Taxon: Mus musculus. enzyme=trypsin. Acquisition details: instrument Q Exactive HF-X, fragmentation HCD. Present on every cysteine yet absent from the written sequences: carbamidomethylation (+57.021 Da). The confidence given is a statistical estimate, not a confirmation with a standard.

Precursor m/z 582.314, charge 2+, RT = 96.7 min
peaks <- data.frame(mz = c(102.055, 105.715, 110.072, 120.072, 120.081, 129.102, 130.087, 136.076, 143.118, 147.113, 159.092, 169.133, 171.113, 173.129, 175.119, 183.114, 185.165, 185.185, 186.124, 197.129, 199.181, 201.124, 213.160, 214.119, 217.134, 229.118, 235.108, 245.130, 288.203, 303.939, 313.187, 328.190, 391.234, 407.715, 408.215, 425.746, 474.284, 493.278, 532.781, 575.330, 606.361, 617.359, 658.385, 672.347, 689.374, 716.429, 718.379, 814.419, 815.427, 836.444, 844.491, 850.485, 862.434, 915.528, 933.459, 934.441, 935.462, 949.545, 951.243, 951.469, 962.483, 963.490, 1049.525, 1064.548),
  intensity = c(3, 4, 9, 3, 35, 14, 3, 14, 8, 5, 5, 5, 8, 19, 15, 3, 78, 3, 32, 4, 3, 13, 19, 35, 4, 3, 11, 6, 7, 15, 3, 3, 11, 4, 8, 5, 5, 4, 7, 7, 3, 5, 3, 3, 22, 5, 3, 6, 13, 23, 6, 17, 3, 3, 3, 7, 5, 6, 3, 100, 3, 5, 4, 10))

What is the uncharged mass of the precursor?
From (m/z − 1.00728) × 2 we get 1162.613 Da.

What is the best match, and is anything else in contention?
VLN[Deamidated]FNTWIR (prob. 0.99)

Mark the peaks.
ion	m/z
y(7)	951.469
a(2)	185.165
F immonium	120.081
y(6)	836.444
y(5)	689.374
b(2)	213.160
y(1)	175.119
internal-LN[Deamidated]-CO	201.124
y(8)	1064.548
y(2)	288.203
y(4)	575.330
y(8)++	532.781
y(7)-NH3	934.441
W immonium	159.092
y(3)	474.284
y(7)-H2O	933.459
internal-LN[Deamidated]	229.118
b(3)	328.190